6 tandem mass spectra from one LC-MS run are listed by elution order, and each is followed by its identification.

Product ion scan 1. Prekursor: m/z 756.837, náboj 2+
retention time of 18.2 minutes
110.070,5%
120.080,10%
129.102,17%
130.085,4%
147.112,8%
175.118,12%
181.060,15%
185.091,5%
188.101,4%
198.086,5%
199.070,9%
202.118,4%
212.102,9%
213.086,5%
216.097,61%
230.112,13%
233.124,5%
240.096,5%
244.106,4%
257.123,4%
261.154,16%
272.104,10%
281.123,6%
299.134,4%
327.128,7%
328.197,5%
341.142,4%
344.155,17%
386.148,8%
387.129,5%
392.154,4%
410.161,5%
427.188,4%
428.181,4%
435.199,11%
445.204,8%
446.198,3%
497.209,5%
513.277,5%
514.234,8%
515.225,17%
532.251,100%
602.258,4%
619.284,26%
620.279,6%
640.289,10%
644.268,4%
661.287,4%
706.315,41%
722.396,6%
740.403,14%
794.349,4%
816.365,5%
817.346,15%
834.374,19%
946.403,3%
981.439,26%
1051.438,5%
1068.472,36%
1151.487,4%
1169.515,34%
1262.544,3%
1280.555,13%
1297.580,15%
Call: SQQTSFQSSPC[+71.0371]NK
ID confidence: 90%
Runners-up: none in contention
Annotated peaks: y4 at 532.251; b2 at 216.097; y6 at 706.315; y9 at 1068.472; y10 at 1169.515; y5 at 619.284; y7 at 834.374; b3 at 344.155; y1-H2O at 129.102; y4-NH3 at 515.225; y2 at 261.154; y7-NH3 at 817.346; y11 at 1297.580; y11-NH3 at 1280.555; int. QT at 230.112; y3 at 435.199; int. PC[+71.0371] at 272.104; Imm-F at 120.080; y11-H2O^2 at 640.289; int. QT-H2O at 212.102; b2-NH3 at 199.070; int. PC[+71.0371]N at 386.148; b4 at 445.204; y1 at 147.112; b3-NH3 at 327.128; b2-H2O at 198.086; int. SP at 185.091; y7-H2O at 816.365; y9-NH3 at 1051.438; y5-NH3 at 602.258; a2 at 188.101; b4-H2O at 427.188; y1-NH3 at 130.085; int. QQ at 257.123; b6-H2O at 661.287; int. QT-CO at 202.118

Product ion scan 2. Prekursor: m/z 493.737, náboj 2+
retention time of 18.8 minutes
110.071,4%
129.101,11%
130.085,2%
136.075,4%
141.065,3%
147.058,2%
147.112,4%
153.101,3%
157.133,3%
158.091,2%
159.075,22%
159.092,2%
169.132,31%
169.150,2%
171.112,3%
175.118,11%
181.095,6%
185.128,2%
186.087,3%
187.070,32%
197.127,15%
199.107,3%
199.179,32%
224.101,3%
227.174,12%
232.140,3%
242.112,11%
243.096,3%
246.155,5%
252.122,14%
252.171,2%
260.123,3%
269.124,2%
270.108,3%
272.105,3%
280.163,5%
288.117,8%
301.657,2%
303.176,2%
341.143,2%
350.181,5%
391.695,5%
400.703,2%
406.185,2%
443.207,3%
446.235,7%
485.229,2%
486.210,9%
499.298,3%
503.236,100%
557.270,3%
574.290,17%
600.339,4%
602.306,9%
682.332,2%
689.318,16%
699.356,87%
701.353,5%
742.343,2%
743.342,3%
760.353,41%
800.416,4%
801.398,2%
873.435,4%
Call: DATPVPC[+71.0371]GR
ID confidence: 90%
Runners-up: none in contention
Annotated peaks: y4 at 503.236; y6 at 699.356; b2 at 187.070; int. PV-CO at 169.132; a2 at 159.075; int. PV at 197.127; y4^2 at 252.122; y1 at 175.118; y5 at 602.306; y4-NH3 at 486.210; b3 at 288.117; int. TP-H2O at 181.095; y6^2 at 350.181; b3-H2O at 270.108; a3 at 260.123; int. TP-CO at 171.112; int. TP at 199.107; int. PC[+71.0371] at 272.105; y2 at 232.140; y3 at 406.185; y6-NH3 at 682.332; y1-NH3 at 158.091; y7^2 at 400.703; y5^2 at 301.657; prec-NH3^2 at 485.229
Looks chimeric with: LLADQAEAR [z=2] - b2 at 227.174; y2 at 246.155; y4 at 446.235; y5 at 574.290; y6 at 689.318; y7 at 760.353; y8 at 873.435

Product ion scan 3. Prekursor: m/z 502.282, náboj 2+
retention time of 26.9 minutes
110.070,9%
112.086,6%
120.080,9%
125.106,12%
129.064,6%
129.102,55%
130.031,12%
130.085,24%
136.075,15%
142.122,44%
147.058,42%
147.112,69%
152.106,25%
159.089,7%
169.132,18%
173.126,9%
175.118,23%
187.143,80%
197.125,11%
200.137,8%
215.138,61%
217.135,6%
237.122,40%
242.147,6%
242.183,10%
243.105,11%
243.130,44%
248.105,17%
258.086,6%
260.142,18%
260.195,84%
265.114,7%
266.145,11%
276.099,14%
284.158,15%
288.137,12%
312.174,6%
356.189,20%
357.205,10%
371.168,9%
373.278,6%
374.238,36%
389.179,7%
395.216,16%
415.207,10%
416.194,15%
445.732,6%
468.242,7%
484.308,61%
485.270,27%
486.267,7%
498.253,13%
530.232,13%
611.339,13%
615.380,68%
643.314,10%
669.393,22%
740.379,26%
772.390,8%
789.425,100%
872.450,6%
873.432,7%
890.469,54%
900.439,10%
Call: LTC[+71.0371]LQNLK
ID confidence: 90%
Runners-up: none in contention
Annotated peaks: y6 at 789.425; y2 at 260.195; a2 at 187.143; y1 at 147.112; y5 at 615.380; b2 at 215.138; y1-H2O at 129.102; y7 at 890.469; y3 at 374.238; y4-NH3 at 485.270; y1-NH3 at 130.085; int. LQN at 356.189; int. C[+71.0371]L-CO at 260.142; int. TC[+71.0371]-CO at 248.105; y6^2 at 395.216; int. C[+71.0371]LQ at 416.194; int. TC[+71.0371] at 276.099; int. C[+71.0371]L at 288.137; b2-H2O at 197.125; int. QN at 243.105; y2-H2O at 242.183; b3 at 389.179; int. LQ at 242.147

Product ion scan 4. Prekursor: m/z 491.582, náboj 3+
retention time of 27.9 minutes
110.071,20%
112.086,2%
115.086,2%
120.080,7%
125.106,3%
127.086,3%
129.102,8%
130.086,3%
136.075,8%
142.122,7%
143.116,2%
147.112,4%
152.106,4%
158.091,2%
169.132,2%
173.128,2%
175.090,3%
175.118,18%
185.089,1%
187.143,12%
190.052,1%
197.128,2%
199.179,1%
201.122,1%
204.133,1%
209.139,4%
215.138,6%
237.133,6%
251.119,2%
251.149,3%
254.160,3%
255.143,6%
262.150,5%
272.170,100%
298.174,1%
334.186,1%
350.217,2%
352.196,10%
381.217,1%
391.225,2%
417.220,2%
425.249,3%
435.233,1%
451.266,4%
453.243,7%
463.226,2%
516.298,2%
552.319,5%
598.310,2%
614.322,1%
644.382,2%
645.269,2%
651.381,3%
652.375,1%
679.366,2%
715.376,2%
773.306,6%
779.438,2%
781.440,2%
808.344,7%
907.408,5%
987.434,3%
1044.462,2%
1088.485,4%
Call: LTTLHVYEEDPR
ID confidence: 99%
Runners-up: none in contention
Annotated peaks: y2 at 272.170; Imm-H at 110.071; y1 at 175.118; a2 at 187.143; int. TLH at 352.196; Imm-Y at 136.075; y6 at 808.344; int. TTLH at 453.243; b2 at 215.138; int. HV at 237.133; y2-NH3 at 255.143; y7 at 907.408; int. HV-CO at 209.139; int. TLHV at 451.266; int. LH at 251.149; y2-H2O at 254.160; y1-NH3 at 158.091; y8 at 1044.462; b2-H2O at 197.128; int. LHV at 350.217; Imm-R-NH3 at 112.086; int. TLH-H2O at 334.186; b3-H2O at 298.174

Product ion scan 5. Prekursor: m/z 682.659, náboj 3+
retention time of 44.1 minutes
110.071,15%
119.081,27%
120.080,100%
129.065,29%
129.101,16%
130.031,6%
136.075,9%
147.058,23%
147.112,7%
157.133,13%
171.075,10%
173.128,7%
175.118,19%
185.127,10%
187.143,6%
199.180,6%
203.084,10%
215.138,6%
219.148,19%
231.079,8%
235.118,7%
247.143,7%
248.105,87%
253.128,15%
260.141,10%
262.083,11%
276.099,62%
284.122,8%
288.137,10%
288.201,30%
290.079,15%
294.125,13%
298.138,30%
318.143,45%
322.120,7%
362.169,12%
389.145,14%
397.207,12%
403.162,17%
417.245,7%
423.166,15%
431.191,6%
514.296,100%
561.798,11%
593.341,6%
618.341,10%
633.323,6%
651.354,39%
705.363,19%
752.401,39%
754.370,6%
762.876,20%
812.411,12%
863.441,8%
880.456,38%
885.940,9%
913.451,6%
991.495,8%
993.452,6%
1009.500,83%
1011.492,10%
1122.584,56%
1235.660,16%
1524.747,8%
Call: TC[+71.0371]FVDC[+71.0371]LIEQTHPEIR
ID confidence: 90%
Runners-up: none in contention
Annotated peaks: y4 at 514.296; Imm-F at 120.080; a2 at 248.105; y8 at 1009.500; b2 at 276.099; y9 at 1122.584; y5 at 651.354; y6 at 752.401; y7 at 880.456; y2 at 288.201; y12^2 at 762.876; y1 at 175.118; y11^2 at 705.363; int. FV-CO at 219.148; int. DC[+71.0371]L at 403.162; y10 at 1235.660; Imm-H at 110.071; b3 at 423.166; int. DC[+71.0371] at 290.079; int. VDC[+71.0371] at 389.145; int. C[+71.0371]F-CO at 294.125; y13^2 at 812.411; int. FVD at 362.169; y9^2 at 561.798; int. DC[+71.0371]-CO at 262.083; y10^2 at 618.341; int. C[+71.0371]L at 288.137; int. C[+71.0371]L-CO at 260.141; y14^2 at 885.940; y8-H2O at 991.495; y12 at 1524.747; y7-NH3 at 863.441; int. HP at 235.118; int. FV at 247.143; int. C[+71.0371]F at 322.120; y3 at 417.245; y12-NH3^2 at 754.370

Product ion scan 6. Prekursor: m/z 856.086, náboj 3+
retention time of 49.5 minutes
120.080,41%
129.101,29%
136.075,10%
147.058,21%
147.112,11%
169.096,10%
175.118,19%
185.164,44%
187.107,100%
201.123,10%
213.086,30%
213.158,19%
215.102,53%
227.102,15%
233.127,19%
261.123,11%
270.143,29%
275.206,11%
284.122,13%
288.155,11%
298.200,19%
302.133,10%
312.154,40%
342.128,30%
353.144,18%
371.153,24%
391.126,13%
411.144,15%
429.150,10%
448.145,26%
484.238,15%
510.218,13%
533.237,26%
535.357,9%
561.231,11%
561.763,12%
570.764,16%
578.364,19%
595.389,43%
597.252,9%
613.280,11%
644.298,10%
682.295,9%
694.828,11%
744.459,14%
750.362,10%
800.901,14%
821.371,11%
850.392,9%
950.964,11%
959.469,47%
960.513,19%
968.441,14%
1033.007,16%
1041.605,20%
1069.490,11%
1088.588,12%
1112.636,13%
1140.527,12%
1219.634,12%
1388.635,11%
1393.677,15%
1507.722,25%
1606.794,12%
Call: DVSSLFPDVVNC[+71.0371]MQTDNLELKK
ID confidence: 90%
Runners-up: none in contention
Annotated peaks: a2 at 187.107; b2 at 215.102; y16^2 at 959.469; Imm-F at 120.080; int. PDV at 312.154; y1-H2O at 129.101; int. SSL-H2O at 270.143; y12 at 1507.722; b4-H2O at 371.153; y17^2 at 1033.007; b5-H2O at 484.238; y11 at 1393.677; y6 at 744.459; b3-H2O at 284.122; y13 at 1606.794; y10 at 1219.634; y9 at 1088.588; y1 at 147.112; y2 at 275.206; y16-NH3^2 at 950.964; int. SSL at 288.155; b3 at 302.133

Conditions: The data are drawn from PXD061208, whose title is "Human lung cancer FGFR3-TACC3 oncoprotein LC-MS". The specimen is from Homo sapiens. The sample: strain: A549; material: cell lysate immunoprecipitate; extract: anti-FLAG immunoprecipitation. The proteins had been digested by trypsin. Instrument: Orbitrap Exploris 480, HCD.